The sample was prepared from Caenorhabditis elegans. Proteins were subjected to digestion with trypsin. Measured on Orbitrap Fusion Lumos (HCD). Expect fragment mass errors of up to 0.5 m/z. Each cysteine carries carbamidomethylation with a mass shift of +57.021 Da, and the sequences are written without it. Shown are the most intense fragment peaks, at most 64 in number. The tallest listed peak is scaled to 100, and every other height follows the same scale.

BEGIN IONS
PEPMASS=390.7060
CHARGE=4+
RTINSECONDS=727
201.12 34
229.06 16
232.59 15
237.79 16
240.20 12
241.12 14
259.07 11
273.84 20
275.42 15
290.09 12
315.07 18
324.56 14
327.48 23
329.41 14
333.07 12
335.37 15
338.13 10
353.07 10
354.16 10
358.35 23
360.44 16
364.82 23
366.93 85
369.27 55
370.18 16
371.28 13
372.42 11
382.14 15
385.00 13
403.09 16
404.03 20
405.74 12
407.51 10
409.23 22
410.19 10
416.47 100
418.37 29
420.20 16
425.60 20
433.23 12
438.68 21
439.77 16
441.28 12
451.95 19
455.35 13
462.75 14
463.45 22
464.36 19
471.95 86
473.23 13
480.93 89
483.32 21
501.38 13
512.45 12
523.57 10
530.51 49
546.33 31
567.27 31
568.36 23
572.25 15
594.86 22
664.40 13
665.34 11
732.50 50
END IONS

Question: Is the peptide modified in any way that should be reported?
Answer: None to report.

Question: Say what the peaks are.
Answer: [(416.47, "y7^2+"), (480.93, "y8^2+"), (366.93, "y6^2+"), (732.50, "y6"), (530.51, "y9^2+"), (546.33, "y4"), (418.37, "y3"), (594.86, "y10^2+"), (483.32, "b6-18 or y14^3+"), (501.38, "b6"), (290.09, "y2")]

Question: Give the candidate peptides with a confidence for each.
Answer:
#1 IGGGSEVEVGEKKDR: confident, 99%

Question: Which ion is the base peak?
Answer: You are looking at y7^2+ at m/z 416.47, which corresponds to the last 7 residues (VGEKKDR), charge 2+.